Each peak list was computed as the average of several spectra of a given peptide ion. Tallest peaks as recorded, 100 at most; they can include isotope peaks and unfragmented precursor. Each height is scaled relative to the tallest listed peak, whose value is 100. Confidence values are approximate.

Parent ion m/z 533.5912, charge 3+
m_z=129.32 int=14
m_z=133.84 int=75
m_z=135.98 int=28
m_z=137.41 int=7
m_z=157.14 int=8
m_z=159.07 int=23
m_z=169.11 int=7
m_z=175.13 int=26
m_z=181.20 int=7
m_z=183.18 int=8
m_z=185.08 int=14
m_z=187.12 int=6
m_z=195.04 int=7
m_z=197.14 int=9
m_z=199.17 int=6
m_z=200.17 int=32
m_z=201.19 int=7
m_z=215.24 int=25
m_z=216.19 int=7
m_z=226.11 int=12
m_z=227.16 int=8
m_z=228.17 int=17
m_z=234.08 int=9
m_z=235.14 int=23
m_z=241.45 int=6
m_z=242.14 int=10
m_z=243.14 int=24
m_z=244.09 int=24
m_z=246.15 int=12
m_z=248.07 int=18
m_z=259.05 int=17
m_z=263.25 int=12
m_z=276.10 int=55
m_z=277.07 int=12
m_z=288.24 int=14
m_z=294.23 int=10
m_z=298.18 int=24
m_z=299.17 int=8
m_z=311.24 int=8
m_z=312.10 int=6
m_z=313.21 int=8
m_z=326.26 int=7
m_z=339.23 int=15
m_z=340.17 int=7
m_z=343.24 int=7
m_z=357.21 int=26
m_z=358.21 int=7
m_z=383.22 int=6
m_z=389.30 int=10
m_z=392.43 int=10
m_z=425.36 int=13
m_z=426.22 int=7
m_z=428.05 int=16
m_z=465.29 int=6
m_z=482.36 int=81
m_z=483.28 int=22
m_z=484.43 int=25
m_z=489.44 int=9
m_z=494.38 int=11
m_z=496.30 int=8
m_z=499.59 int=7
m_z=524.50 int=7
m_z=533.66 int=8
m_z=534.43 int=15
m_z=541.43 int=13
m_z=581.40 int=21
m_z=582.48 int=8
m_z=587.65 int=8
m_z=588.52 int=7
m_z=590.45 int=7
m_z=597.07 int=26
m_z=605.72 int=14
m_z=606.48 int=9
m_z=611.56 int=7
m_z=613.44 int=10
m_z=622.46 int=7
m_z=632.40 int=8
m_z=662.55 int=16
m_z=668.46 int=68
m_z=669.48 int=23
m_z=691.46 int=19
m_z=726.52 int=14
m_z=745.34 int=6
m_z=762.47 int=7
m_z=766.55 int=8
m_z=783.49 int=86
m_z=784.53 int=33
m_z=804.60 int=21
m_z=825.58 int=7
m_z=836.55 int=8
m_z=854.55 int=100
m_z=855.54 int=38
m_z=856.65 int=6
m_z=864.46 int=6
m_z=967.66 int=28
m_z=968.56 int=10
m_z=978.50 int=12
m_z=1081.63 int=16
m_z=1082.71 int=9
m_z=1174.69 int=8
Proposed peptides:
1. DC[+57.0215]LENLADSVGHLR, secure
Modified residues: carbamidomethylation on C2 | Chemical formula: C65H107N21O24S | Calculated mass: 1597.7519 Da | Backbone bonds with an ion: 12 of 13 | Residues the ladder does not order: D1-C2
Fragment annotation: y1-H2O+ = 157.14; y1+ = 175.13; a2+ = 248.07; b2+ = 276.10; y2+ = 288.24; y7-H2O++ = 383.22; b3+ = 389.30; y7++ = 392.43; y3+ = 425.36; y8++ = 428.05; y4-NH3+ = 465.29; y4+ = 482.36; y4+ 13C = 483.28; y9++ = 484.43; y10++ = 541.43; y5+ = 581.40; y5+ 13C = 582.48; b5+ = 632.40; y12++ = 662.55; y6+ = 668.46; y6+ 13C = 669.48; b6+ = 745.34; y7+ = 783.49; y7+ 13C = 784.53; y8-H2O+ = 836.55; y8+ = 854.55; y8+ 13C = 855.54; y9+ = 967.66; y9+ 13C = 968.56; y10+ = 1081.63; y10+ 13C = 1082.71; b11+ = 1174.69

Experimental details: The sample was obtained from Zea mays. MS2 fragmentation method: HCD. Low-resolution MS/MS; allow 0.5 m/z on fragment masses.